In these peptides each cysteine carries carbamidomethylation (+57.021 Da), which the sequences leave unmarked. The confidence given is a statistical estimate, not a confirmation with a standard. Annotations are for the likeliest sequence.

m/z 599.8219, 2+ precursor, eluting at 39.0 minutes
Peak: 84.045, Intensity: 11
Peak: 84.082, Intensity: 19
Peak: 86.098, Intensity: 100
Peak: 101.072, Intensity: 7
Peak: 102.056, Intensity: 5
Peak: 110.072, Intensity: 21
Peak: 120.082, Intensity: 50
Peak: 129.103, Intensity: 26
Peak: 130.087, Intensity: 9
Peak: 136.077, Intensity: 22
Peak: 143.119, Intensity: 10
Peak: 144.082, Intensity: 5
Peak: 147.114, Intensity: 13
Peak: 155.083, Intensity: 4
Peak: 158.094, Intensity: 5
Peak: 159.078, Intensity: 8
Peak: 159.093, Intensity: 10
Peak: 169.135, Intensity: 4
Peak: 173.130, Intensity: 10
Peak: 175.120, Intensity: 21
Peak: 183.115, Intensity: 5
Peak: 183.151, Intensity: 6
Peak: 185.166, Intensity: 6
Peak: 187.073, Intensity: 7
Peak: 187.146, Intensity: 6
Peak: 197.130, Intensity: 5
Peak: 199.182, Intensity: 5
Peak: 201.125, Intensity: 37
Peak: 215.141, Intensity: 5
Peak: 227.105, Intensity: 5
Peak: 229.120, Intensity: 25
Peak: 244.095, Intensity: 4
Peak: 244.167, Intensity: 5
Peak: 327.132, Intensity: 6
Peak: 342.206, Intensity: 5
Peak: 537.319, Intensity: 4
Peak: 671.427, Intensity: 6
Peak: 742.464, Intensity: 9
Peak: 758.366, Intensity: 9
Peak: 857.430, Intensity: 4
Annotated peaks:
  86.098 immonium L/I
  136.077 immonium Y
  158.094 y1-NH3
  159.093 immonium W
  175.120 y1
  201.125 a2
  229.120 b2
  342.206 b3
  758.366 y5
  857.430 y6
Rank 1: DLLVYAWYR, almost certain, 99%
PTMs: none | Calculated monoisotopic mass: 1197.6182 Da | Error: +9.2 ppm | Cleavages seen: 4 of 8 | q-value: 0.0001 | Order taken from the database: D1-L2, Y5-Y8

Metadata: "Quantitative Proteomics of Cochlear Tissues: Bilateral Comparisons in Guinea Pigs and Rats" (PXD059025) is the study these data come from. Organisms in this study: Rattus norvegicus and Cavia porcellus. Conditions of this sample: run type: fraction series; material: cochlea (whole tissue); health: healthy; extract: SDS-PAGE in-gel trypsin digest; fraction: gel slice 4. Enzymatic digestion was performed using trypsin. How were the spectra acquired? On Q Exactive, using HCD.